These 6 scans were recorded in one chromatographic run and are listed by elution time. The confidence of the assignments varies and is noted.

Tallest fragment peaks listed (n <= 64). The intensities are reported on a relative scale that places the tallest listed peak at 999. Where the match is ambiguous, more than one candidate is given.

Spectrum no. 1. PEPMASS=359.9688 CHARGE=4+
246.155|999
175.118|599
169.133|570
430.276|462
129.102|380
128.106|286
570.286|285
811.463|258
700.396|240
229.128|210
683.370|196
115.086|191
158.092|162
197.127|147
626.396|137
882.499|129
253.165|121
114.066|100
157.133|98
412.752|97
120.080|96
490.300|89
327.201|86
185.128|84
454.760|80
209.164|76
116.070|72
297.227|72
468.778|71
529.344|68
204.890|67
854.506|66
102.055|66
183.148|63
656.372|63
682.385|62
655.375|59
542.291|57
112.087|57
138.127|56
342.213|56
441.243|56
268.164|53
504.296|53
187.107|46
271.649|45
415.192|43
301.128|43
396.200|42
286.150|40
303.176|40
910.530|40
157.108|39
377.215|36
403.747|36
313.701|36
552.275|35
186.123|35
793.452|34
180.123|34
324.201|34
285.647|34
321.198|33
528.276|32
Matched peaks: y2 246.155; y1 175.118; int(PV-CO) 169.133; y4 430.276; a1 128.106; b4 570.286; b6 811.463; y2-NH3 229.128; b5 683.370; y1-NH3 158.092; int(PV) 197.127; y6 626.396; int(AL-CO) 157.133; y9-NH3^2 490.300; int(AL) 185.128; b7^2 454.760; y5 529.344; immonium E 102.055; a5 655.375; a4 542.291; immonium R-NH3 112.087; y3-NH3 342.213; b3 441.243; int(PVA) 268.164; b8^2 504.296; int(REE) 415.192; int(RE) 286.150; y1-H2O 157.108; y6^2 313.701; b4-H2O 552.275; b6-H2O 793.452; y3^2 180.123; b4^2 285.647; int(REEL) 528.276
Putative peptide: [+42.0106]-LREELKPVALAR (prob. 80%)

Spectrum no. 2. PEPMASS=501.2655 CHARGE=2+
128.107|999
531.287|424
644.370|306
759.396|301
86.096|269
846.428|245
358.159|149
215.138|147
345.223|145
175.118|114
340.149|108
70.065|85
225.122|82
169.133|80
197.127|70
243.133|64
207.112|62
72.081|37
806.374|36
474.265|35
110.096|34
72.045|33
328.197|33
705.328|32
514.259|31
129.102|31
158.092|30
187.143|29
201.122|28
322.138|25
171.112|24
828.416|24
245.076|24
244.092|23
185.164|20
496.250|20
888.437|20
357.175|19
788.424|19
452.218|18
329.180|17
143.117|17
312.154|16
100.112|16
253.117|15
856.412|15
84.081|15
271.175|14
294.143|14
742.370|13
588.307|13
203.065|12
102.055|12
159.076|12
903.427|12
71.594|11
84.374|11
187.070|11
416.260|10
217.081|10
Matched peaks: a1 128.107; y5 531.287; y6 644.370; y7 759.396; immonium L/I 86.096; y8 846.428; b3 358.159; a2 215.138; y3 345.223; y1 175.118; b3-H2O 340.149; b2-H2O 225.122; b2 243.133; y4 474.265; y3-NH3 328.197; y5-NH3 514.259; y1-NH3 158.092; int(IG) 171.112; y8-H2O 828.416; int(GEG) 244.092; int(IGEG) 357.175; int(IG-CO) 143.117; y2-NH3 271.175; y7-NH3 742.370; int(SD) 203.065; immonium E 102.055; int(GE-CO) 159.076; int(GE) 187.070
Putative peptide: [+42.0106]-LSDIGEGIR (prob. 85%)
Modified residues: acetylation on the N-terminus
Precursor mass error: -2.5 ppm
Matched intensity: 81%
Order taken from the database: G7-I8

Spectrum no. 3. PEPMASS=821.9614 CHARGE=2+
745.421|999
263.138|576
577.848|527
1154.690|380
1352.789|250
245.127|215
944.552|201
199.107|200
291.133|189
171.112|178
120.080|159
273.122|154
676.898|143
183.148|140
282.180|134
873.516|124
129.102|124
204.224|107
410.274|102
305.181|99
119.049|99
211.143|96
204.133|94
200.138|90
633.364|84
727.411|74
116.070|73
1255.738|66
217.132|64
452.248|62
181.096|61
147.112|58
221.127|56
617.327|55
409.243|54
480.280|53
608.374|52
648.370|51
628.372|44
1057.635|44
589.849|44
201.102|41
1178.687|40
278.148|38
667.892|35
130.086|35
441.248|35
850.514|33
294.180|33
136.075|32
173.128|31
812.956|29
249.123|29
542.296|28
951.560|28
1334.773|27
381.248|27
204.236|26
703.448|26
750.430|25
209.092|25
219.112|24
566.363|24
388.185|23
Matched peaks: y7 745.421; a2 263.138; y11^2 577.848; y11 1154.690; y13 1352.789; int(FP) 245.127; y9 944.552; int(PT) 199.107; b2 291.133; int(PT-CO) 171.112; immonium F 120.080; b2-H2O 273.122; y13^2 676.898; int(PI-CO) 183.148; int(PIA) 282.180; y8 873.516; y1-H2O 129.102; int(PIAK) 410.274; y3 305.181; int(PI) 211.143; y2 204.133; int(AK) 200.138; y7-H2O 727.411; a1 116.070; y12 1255.738; int(FP-CO) 217.132; y4 452.248; int(PT-H2O) 181.096; y1 147.112; int(FT-CO) 221.127; int(PTPI) 409.243; int(PTPIA) 480.280; int(PTPIAK) 608.374; y6 648.370; y12^2 628.372; y10 1057.635; y13-H2O^2 667.892; y1-NH3 130.086; int(PPVF) 441.248; int(PPV) 294.180; precursor-H2O^2 812.956; int(FT) 249.123; int(PPVFT) 542.296; y13-H2O 1334.773; y14^2 750.430; b3 388.185
Putative peptide: [+42.0106]-TFPTPIAKPPVFTGK (prob. 85%)
Modified residues: acetylation on the N-terminus
Precursor mass error: -2.9 ppm
Matched intensity: 89%
Order taken from the database: P10-V11

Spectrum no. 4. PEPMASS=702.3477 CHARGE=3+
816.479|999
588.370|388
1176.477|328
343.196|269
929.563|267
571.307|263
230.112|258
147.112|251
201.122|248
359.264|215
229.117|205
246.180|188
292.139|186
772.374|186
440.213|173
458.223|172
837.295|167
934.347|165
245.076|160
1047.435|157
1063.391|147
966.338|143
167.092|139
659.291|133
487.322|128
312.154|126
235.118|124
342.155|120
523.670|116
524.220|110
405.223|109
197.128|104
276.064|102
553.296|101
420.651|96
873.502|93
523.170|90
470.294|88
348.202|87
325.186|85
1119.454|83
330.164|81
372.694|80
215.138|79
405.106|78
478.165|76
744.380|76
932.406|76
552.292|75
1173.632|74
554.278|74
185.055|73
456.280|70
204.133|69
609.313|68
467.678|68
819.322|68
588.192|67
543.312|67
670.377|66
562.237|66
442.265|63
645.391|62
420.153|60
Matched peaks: y7 816.479; y5 588.370; b9 1176.477; int(LTQ) 343.196; y8 929.563; int(TQ) 230.112; y1 147.112; int(ID-CO) 201.122; y3 359.264; int(ID) 229.117; y2 246.180; int(PH[+57.0215]) 292.139; b6 772.374; int(DLTQ) 458.223; int(DE) 245.076; b8 1047.435; int(PH[+57.0215]FGY) 659.291; y4 487.322; int(DLT-H2O) 312.154; int(H[+57.0215]F) 342.155; b8^2 524.220; b3 405.223; int(LT-H2O) 197.128; int(C[+57.0215]D) 276.064; y4-NH3 470.294; int(LTQ-H2O) 325.186; int(DLT) 330.164; int(LT) 215.138; int(C[+57.0215]DE) 405.106; a6 744.380; b7 932.406; b4 552.292; y10 1173.632; y8-H2O^2 456.280; b5 609.313; int(PH[+57.0215]FGYC[+57.0215]) 819.322; int(H[+57.0215]FGY) 562.237; int(TQLV) 442.265
Putative peptide: IPH[+57.0215]FGYC[+57.0215]DEIDLTQLVK (prob. 70%)

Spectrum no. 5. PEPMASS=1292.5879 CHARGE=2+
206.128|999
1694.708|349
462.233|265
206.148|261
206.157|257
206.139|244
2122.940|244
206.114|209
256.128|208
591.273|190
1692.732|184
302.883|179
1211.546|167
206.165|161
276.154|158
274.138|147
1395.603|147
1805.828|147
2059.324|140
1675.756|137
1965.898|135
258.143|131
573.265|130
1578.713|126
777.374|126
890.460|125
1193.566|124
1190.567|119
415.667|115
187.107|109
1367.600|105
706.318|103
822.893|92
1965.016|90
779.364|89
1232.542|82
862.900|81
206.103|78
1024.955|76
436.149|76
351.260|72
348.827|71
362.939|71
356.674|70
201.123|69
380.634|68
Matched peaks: b15 1694.708; y3 462.233; b19 2122.940; b3-H2O 256.128; y4 591.273; y14 1692.732; y10 1211.546; y2 276.154; b3 274.138; y15 1805.828; y2-H2O 258.143; y4-H2O 573.265; y13 1578.713; y6 777.374; y7 890.460; b2 187.107; int(SL) 201.123
Putative peptide: SVSLTC[+57.0215]MINGFYPSDISVEWEK and a sodium ion in place of a proton (+21.982 Da), position not fixed by the fragments (prob. 90%)

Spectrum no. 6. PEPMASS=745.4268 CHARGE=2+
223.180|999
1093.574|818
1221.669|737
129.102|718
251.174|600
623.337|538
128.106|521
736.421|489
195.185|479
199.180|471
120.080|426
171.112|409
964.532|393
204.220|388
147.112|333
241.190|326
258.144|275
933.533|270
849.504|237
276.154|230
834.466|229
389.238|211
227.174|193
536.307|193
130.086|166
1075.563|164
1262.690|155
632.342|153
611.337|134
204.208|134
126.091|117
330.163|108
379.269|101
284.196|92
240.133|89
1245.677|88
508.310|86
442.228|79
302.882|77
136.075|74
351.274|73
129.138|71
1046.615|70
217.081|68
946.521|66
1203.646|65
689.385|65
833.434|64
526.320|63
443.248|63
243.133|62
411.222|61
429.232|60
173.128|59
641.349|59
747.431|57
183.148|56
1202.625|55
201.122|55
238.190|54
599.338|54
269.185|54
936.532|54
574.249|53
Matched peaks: y9 1093.574; y10 1221.669; y1-H2O 129.102; b2-H2O 251.174; y5 623.337; a1 128.106; y6 736.421; int(IL-CO) 199.180; immonium F 120.080; y8 964.532; y1 147.112; a2 241.190; y2-H2O 258.144; y7 849.504; y2 276.154; y3 389.238; int(IL) 227.174; y4 536.307; y1-NH3 130.086; y9-H2O 1075.563; y10^2 611.337; b3-H2O 379.269; b4-H2O 508.310; y8-H2O 946.521; b4 526.320; int(LE) 243.133; int(DILS) 429.232; int(LS-CO) 173.128; b5 641.349; int(LS) 201.122; b10-NH3^2 599.338; b2 269.185; b8-H2O 936.532
Putative peptide: [+42.0106]-ILKEDILSFLEK (prob. 85%)
Modified residues: acetylation on the N-terminus
Precursor mass error: -3.3 ppm
Matched intensity: 65%
Order taken from the database: I1-L2

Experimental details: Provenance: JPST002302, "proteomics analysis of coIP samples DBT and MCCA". The sample analysed here came from Mus musculus. Experimental condition: treatment: anti-DBT antibody pull-down. Enzyme: trypsin. Data were collected with HCD fragmentation on Q Exactive.